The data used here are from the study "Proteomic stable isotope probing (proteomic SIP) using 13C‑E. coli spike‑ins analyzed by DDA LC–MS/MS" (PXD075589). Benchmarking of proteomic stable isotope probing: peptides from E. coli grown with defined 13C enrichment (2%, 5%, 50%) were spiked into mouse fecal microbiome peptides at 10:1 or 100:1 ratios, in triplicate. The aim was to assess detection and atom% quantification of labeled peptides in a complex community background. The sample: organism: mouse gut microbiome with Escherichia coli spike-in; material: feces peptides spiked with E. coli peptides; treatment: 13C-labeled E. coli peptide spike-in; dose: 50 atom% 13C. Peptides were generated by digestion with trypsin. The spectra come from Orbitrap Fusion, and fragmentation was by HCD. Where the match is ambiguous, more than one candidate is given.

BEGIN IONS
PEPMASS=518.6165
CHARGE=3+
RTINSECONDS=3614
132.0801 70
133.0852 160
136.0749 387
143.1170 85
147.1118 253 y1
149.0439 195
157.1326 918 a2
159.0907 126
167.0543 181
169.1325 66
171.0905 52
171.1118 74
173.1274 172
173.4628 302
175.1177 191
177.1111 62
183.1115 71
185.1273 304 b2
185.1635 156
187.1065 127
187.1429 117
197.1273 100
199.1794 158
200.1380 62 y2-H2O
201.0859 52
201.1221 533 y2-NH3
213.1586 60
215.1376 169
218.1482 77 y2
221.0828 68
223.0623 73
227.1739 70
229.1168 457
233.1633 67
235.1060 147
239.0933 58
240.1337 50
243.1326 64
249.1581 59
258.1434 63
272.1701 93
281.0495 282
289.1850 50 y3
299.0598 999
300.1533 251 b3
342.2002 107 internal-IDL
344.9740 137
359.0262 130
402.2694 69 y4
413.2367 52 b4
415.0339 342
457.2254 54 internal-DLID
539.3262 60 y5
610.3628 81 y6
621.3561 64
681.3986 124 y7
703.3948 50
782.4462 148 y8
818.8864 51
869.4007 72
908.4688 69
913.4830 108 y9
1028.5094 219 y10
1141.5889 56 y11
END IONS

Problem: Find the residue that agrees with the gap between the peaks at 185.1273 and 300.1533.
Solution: The residue mass of aspartate (D) is 115.0269, which matches the gap of 115.0260.

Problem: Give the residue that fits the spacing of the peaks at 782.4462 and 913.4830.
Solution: The two peaks differ by 131.0368; this matches methionine (M), residue mass 131.0405.

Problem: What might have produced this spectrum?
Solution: AIDLIDMTAAHLAAK, 0.99

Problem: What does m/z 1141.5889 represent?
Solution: The ion at m/z 1141.5889 is y11, corresponding to the last 11 residues (IDMTAAHLAAK), charge 1+.

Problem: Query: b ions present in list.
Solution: b2, b3 and b4.

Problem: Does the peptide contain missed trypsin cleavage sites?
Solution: Missed sites: 0.

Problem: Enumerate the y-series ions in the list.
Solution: y1, y2, y3, y4, y5, y6, y7, y8, y9, y10 and y11.